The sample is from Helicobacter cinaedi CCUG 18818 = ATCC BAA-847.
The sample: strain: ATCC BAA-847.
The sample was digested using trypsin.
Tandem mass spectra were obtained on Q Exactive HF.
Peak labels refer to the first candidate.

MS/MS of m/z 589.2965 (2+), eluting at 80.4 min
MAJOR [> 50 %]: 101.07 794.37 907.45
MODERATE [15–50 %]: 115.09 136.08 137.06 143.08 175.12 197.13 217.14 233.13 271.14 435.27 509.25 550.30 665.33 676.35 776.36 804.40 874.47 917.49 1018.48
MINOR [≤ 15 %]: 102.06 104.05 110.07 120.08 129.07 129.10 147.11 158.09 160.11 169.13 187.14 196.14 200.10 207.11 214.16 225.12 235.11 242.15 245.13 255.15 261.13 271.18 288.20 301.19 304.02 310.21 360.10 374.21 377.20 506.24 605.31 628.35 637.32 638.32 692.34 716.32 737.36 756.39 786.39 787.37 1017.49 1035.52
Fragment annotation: 101.07 = Q immonium, 102.06 = E immonium, 115.09 = a2, 120.08 = F immonium, 143.08 = b2, 158.09 = y1-NH3, 175.12 = y1, 200.10 = int(AQ), 214.16 = int(QI-CO), 242.15 = int(QI), 271.14 = b3, 271.18 = y2-NH3, 288.20 = y2, 360.10 = int(EDD), 435.27 = y3, 509.25 = y8-H2O++, 550.30 = y4, 665.33 = y5, 776.36 = y6-H2O, 794.37 = y6, 907.45 = y7, 1017.49 = y8-H2O, 1018.48 = y8-NH3, 1035.52 = y8
Rank 1: AAQIEDDFLR
Confidence: very high
Calculated monoisotopic mass: 1176.5775 Da | Cleavages seen: 8 of 9 | Source protein: Flagellar motor protein (motA, A0AAI8QHN4) | Residues: 100-109 | Protein's organism: Helicobacter cinaedi | Order not fixed by the main ion series: none
Apparently also in the isolation window: M[Oxidation]LLQAVEMAR (2+), giving 261.13 = b2, 374.21 = b3, 377.20 = y3, 506.24 = y4, 605.31 = y5, 676.35 = y6, 804.40 = y7, 917.49 = y8